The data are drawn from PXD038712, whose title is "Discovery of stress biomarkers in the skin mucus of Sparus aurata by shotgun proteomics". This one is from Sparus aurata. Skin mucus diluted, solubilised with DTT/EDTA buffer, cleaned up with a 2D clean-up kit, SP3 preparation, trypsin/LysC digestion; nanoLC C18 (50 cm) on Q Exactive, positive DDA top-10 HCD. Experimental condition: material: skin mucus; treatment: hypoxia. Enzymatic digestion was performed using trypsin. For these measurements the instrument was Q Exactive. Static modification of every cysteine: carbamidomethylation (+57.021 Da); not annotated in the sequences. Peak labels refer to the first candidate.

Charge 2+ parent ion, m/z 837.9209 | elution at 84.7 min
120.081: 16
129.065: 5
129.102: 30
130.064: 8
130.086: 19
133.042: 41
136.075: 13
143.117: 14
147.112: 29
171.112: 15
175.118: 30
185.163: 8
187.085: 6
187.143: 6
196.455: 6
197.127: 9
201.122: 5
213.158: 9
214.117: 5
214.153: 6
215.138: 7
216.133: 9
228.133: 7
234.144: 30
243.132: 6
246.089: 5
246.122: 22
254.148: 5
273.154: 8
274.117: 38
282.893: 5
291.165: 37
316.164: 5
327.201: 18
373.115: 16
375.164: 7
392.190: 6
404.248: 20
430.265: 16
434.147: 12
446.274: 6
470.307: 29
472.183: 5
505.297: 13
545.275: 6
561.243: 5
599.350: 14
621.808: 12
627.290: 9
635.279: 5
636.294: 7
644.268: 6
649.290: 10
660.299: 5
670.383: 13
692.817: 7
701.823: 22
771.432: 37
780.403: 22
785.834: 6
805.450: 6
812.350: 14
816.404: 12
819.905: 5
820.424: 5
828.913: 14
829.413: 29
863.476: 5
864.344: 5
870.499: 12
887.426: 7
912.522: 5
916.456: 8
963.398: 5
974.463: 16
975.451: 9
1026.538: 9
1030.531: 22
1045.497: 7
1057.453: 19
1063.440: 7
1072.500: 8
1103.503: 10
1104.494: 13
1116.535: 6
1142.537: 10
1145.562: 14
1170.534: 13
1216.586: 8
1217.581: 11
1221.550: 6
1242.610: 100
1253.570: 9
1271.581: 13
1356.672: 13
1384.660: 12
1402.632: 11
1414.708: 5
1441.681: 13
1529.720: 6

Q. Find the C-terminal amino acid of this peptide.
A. Lysine, K.

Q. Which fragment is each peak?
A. y(1)+ (147.112), y(2)+ (234.144), y(3)+ (291.165), y(4)+ (404.248), y(5)+ (505.297), y(9)+ (863.476), y(10)+ (1026.538), y(14)++ (780.403), b(5)+ (649.290), b(6)+ (812.350), b(9)+ (1057.453), b(10)+ (1170.534), b(11)+ (1271.581), b(11)++ (636.294), b(12)+ (1384.660), b(13)+ (1441.681), y(1)-H2O+ (129.102), y(1)-NH3+ (130.086), y(2)-H2O+ (216.133), y(3)-H2O+ (273.154), b(11)-H2O+ (1253.570), b(11)-H2O++ (627.290), a(10)+ (1142.537), a(12)+ (1356.672), prec-H2O++ (828.913), imm(F) (120.081), imm(Y) (136.075)

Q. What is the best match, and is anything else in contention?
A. DRETFYTSGLTLGSK
Confidence in the match: 99%
Probable co-eluting peptide: SWCPDCVTAEPVVR, charge 2, m/z 838.38; its peaks: y(1)+ (175.118), b(2)+ (274.117), b(3)+ (434.147), y(4)+ (470.307), y(5)+ (599.350), y(6)+ (670.383), y(7)+ (771.432), y(8)+ (870.499), y(9)+ (1030.531), y(11)+ (1242.610), y(12)+ (1402.632)